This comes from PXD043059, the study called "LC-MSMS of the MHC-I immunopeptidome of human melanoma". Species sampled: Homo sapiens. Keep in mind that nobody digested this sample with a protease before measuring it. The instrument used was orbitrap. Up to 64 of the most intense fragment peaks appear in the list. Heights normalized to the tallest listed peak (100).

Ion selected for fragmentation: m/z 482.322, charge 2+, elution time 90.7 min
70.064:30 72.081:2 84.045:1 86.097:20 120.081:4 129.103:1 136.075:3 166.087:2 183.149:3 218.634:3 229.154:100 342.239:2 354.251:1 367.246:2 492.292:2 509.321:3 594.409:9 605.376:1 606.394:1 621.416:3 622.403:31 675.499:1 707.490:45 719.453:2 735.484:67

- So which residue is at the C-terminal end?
  Residue: leucine or isoleucine (L/I).

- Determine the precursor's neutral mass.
  It comes to 962.629 Da, via (m/z − 1.00728) × 2.

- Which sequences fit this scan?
  IPRAALLPL, probability 90%; or LRAPALLPL, probability 5%
The fragments do not clearly separate these candidates.

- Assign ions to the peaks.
  y2 229.154, y3 342.239, b3 367.246, b5 509.321, b6 622.403, b7 735.484, b5-NH3 492.292, b6-NH3 605.376, a2 183.149, a6 594.409, a7 707.490, imm. P 70.064, imm. L/I 86.097

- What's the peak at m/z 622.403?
  m/z 622.403 = b6; the first 6 residues (IPRAAL), charge 1+.

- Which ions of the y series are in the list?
  y2 and y3.

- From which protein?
  Serine protease HTRA1 (HTRA1, Q92743), residues 3 to 11.